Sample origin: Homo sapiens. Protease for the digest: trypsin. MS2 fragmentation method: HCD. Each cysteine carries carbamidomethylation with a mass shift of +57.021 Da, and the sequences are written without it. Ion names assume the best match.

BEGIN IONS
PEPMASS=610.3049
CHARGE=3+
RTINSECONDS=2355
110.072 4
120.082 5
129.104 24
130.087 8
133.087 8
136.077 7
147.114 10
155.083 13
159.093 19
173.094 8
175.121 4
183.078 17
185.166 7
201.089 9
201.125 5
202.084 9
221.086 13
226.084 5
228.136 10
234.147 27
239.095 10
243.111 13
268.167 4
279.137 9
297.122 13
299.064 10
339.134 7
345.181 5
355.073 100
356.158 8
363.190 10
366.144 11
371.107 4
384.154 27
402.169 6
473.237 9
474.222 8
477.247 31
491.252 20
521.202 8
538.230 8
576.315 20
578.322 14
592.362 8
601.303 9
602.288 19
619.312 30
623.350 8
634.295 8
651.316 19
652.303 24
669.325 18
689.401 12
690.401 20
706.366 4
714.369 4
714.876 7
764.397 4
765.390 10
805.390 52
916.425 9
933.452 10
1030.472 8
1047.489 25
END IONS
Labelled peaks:
  147.114 y1
  234.147 y2
  363.190 y3
  491.252 y4
  619.312 y5
  805.390 y6
  933.452 y7
  1047.489 y8
  714.369 y12++
  201.089 b2
  402.169 b4
  669.325 b7
  129.104 y1-H2O
  130.087 y1-NH3
  345.181 y3-H2O
  473.237 y4-H2O
  474.222 y4-NH3
  601.303 y5-H2O
  602.288 y5-NH3
  916.425 y7-NH3
  1030.472 y8-NH3
  183.078 b2-H2O
  297.122 b3-H2O
  384.154 b4-H2O
  538.230 b6-H2O
  651.316 b7-H2O
  652.303 b7-NH3
  764.397 b8-H2O
  765.390 b8-NH3
  173.094 a2
  155.083 internal PG
  202.084 internal NS
  228.136 internal IN
  243.111 internal NQ
  268.167 internal PGI
  356.158 internal NSPG
  159.093 immonium W
  714.876 y12++ isotope
Top candidate: EANSPGIINQWQQESK (confidence 0.99)
Modifications: none
Error: +9.7 ppm
Bond coverage: 11 of 15
Species: Homo sapiens
Residues whose order the peaks leave open: E1-A2, N3-S4, P5-I7